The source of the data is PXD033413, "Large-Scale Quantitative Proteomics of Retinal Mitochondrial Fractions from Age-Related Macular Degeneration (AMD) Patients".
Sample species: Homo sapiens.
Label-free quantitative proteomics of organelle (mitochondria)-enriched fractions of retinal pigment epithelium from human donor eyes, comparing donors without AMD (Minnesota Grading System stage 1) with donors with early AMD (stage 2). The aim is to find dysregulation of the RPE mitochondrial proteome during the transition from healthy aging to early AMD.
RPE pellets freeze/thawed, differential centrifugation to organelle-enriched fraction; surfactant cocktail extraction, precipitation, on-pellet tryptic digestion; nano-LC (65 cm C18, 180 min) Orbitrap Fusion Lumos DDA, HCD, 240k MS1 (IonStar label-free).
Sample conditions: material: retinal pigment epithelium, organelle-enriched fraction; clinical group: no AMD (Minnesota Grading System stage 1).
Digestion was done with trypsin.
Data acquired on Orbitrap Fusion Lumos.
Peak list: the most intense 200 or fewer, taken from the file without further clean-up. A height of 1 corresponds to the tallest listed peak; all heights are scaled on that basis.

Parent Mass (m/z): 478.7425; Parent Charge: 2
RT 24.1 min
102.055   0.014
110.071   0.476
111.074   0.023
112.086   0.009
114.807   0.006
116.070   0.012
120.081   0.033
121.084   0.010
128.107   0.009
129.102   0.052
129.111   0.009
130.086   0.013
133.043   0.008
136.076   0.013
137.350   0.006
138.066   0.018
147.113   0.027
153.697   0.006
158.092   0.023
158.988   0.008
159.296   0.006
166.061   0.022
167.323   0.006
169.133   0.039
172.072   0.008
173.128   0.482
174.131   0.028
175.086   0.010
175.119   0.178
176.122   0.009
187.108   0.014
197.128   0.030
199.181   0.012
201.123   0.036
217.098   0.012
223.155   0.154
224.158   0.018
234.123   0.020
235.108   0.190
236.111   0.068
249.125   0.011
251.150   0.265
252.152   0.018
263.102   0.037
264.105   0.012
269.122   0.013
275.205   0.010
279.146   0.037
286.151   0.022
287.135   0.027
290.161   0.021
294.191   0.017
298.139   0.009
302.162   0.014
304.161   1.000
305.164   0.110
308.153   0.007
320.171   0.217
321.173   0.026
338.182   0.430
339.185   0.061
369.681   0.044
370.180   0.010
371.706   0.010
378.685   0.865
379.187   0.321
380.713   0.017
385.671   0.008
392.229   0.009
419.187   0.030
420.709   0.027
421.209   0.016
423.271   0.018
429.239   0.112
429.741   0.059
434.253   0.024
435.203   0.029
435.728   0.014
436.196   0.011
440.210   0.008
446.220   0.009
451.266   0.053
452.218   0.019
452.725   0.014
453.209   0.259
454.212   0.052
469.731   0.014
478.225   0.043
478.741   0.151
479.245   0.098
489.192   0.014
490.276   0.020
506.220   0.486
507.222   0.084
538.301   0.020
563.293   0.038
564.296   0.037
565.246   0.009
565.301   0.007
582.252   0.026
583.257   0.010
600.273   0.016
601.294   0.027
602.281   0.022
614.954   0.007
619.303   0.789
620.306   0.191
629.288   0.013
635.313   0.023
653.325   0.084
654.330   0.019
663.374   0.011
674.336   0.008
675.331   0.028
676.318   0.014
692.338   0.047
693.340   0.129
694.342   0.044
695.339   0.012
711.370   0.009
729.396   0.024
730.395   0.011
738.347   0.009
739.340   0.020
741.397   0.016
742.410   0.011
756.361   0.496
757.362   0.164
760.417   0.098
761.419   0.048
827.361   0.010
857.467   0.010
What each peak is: y1 +R at 175.12 | y2 +E at 304.16 | y3 +D at 419.19 | y4 +S at 506.22 | y5 +L at 619.30 | y6 +H at 756.36 | y6 2+ at 378.69 | b2 +SI at 201.12 | b3 +H at 338.18 | b4 +L at 451.27 | b5 +S at 538.30 | b6 +D at 653.33 | y1-NH3 at 158.09 | y2-H2O at 286.15 | y2-NH3 at 287.14 | y4-NH3 at 489.19 | y5-H2O at 601.29 | y5-NH3 at 602.28 | y6-H2O at 738.35 | y6-NH3 at 739.34 | y6-H2O 2+ at 369.68 | b3-H2O at 320.17 | b6-H2O at 635.31 | a2 at 173.13 | a4 at 423.27 | parent 2+ at 478.74 | internal IH-CO at 223.16 | internal IH at 251.15 | internal HLSD at 453.21 | Imm-E at 102.06 | Imm-H at 110.07 | Imm-R-NH3 at 112.09 | Imm-H isotope at 111.07 | a2 isotope at 174.13 | y1 isotope at 176.12 | internal IH-CO isotope at 224.16 | internal IH isotope at 252.15 | y2 isotope at 305.16 | b3-H2O isotope at 321.17 | b3 isotope at 339.19 | y6-H2O 2+ isotope at 370.18 | y6 2+ isotope at 379.19 | internal HLSD isotope at 454.21 | parent 2+ isotope at 479.25 | y4 isotope at 507.22 | y5 isotope at 620.31 | b6 isotope at 654.33 | y6 isotope at 757.36
Best match: SIHLSDER
Probability correct: 99%
Close rivals: nothing close
Modified residues: none
Elemental formula: C39H65N13O15
Calculated mass: 955.4723 Da
Mass error: -1.9 ppm
Backbone bonds with an ion: 6 of 7
Protein: Prolow-density lipoprotein receptor-related protein 1 (LRP1, Q07954)
Location: 2211-2218
Organism: Homo sapiens
Measured neutral mass: 955.470 Da
Residues the ladder does not order: S1-I2